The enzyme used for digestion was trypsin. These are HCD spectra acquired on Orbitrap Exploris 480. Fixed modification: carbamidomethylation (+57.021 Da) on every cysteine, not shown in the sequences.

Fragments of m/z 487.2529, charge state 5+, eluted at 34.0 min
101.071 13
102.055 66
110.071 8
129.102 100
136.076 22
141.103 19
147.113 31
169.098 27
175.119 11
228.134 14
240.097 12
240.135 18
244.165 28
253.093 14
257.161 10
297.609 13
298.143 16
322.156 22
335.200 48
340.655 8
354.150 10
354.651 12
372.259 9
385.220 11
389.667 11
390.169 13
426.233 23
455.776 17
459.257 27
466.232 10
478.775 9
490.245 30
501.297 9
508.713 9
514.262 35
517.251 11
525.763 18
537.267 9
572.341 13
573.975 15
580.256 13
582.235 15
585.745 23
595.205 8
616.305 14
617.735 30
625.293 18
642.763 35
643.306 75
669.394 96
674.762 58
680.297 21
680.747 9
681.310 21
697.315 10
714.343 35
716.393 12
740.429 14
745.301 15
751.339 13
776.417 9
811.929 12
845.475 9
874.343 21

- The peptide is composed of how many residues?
  The peptide is 22 residues long.

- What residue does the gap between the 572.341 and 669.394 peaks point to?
  Here the gap is 97.053, a match for proline (P) with its residue mass of 97.053.

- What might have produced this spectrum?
  KQQEEAPAEKPAQQEAPAEKPK (0.99)

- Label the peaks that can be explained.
  147.11 is y1, 244.17 is y2, 372.26 is y3, 572.34 is y5, 669.39 is y6, 335.20 is y6 2+, 740.43 is y7, 257.16 is b2, 385.22 is b3, 514.26 is b4, 643.31 is b5, 322.16 is b5 2+, 714.34 is b6, 129.10 is y1-H2O, 426.23 is y8-H2O 2+, 240.14 is b2-NH3, 625.29 is b5-H2O, 697.32 is b6-NH3, 298.14 is int(EAP), 101.07 is imm(Q), 102.06 is imm(E)
Likely co-fragmented peptide: M(ox)RDYYEKPSQK (3+, m/z 487.57): 459.26 is y4, 582.24 is b4, 716.39 is y6, 745.30 is b5, 874.34 is b6